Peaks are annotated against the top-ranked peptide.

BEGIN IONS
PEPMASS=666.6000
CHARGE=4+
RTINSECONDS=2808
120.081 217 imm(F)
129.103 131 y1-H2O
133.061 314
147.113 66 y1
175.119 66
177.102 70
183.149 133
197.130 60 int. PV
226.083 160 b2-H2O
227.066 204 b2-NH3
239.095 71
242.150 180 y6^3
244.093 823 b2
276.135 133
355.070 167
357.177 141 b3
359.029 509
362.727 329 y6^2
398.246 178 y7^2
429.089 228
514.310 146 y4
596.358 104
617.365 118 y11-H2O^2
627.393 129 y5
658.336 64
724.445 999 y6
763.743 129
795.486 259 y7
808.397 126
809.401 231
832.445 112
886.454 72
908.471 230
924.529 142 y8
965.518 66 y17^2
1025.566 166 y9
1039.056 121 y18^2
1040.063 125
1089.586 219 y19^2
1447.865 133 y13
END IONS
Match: DQLQ(+0.98)TFSEEHPVLLTEAPLNPRK
Posterior probability: 55%
Other candidates: DQLQTFSEEHPVLLTEAPLNPRK at M+1 (45%)
Source protein: Alpha-centractin (ACTR1A, P61163) | Protein positions: 97-119 | Precursor neutral mass: 2662.371 Da

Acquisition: Species: Homo sapiens. Peptides were generated by digestion with trypsin. MS2 fragmentation method: HCD.